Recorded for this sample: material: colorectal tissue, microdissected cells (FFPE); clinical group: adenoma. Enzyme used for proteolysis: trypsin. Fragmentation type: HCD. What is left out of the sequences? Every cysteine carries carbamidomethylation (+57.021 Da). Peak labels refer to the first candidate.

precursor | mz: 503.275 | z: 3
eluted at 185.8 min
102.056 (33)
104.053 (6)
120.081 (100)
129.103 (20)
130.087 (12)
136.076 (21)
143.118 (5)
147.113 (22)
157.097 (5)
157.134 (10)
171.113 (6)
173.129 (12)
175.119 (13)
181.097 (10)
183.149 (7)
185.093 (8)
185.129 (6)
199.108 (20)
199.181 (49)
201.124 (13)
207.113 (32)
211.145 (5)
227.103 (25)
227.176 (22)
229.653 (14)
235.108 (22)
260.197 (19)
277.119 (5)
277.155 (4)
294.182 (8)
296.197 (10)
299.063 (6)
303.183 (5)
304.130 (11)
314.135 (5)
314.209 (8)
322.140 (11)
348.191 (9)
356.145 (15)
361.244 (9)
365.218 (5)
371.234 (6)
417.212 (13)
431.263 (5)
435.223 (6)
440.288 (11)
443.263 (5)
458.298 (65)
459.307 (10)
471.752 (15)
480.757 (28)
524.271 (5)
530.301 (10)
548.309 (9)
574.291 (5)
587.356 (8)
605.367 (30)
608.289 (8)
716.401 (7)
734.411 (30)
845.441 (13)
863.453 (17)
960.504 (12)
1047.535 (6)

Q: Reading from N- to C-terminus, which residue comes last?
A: K = lysine.

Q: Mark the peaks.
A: y1 +K = 147.11; y2 +L = 260.20; y3 +T = 361.24; y4 +P = 458.30; y4++ = 229.65; y5 +F = 605.37; y6 +E = 734.41; y7 +E = 863.45; y8 +P = 960.50; y8++ = 480.76; y9 +S = 1047.54; y9++ = 524.27; b2 +LL = 227.18; b3 +S = 314.21; b5 +FS = 548.31; y1-H2O = 129.10; y1-NH3 = 130.09; y4-H2O = 440.29; y5-H2O = 587.36; y5-H2O++ = 294.18; y6-H2O = 716.40; y7-H2O = 845.44; y8-H2O++ = 471.75; b3-H2O = 296.20; b4-H2O = 443.26; b5-H2O = 530.30; a2 = 199.18; int(SP-CO) = 157.10; int(PT-CO) = 171.11; int(LS-CO) = 173.13; int(PT-H2O) = 181.10; int(SP) = 185.09; int(PT) = 199.11; int(LS) = 201.12; int(SF-CO) = 207.11; int(PE) = 227.10; int(SF) = 235.11; int(EF) = 277.12; int(SFS-H2O) = 304.13; int(SPE) = 314.14; int(SFS) = 322.14; int(LSF) = 348.19; int(PEE) = 356.15; int(LSFS) = 435.22; imm(E) = 102.06; imm(F) = 120.08

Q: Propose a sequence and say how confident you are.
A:
1) LLSFSPEEFPTLK - firm, 99%

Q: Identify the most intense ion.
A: At m/z 120.081: imm(F), corresponding to the immonium ion of phenylalanine.

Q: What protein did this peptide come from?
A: Protein PRRC2B (PRRC2B, Q5JSZ5), residues 164 to 176.